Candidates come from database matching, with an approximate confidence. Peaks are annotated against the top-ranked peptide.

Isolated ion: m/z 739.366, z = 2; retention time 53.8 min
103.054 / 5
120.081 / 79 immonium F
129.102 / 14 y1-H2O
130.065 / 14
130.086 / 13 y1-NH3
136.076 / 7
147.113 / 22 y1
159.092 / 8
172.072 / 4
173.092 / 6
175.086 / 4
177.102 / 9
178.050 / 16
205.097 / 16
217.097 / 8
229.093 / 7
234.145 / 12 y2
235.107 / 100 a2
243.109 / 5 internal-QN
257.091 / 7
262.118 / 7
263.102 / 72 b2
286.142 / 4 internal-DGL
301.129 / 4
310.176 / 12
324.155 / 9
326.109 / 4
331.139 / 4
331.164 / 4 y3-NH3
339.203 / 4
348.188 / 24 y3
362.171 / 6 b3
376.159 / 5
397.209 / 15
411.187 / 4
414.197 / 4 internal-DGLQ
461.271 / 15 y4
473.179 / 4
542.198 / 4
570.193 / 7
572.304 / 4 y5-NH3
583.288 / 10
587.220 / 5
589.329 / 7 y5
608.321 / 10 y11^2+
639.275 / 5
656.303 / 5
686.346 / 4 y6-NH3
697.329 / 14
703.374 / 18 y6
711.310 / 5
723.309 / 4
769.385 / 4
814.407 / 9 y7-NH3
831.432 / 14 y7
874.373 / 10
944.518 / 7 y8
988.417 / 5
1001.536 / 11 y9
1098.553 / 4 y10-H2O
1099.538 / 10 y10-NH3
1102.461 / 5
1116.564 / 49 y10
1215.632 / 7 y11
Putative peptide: DFVDGLQNQINSK, 99%
Modifications: none
Formula: C63H100N18O23
Monoisotopic mass: 1476.7209 Da
Intensity explained: 67%
Cleavages seen: 11 of 12
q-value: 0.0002
Protein: Putative lipoprotein (PBR_1964, D8DWD4)
Location: 452-464
Observed mass: 1476.717 Da
Residues whose order the peaks leave open: D1-F2

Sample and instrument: Sample from Segatella baroniae B14. The sample: strain: B14; material: cells; medium: M2-B. Proteolytic enzyme: trypsin. Instrument and fragmentation method: Q Exactive HF, HCD.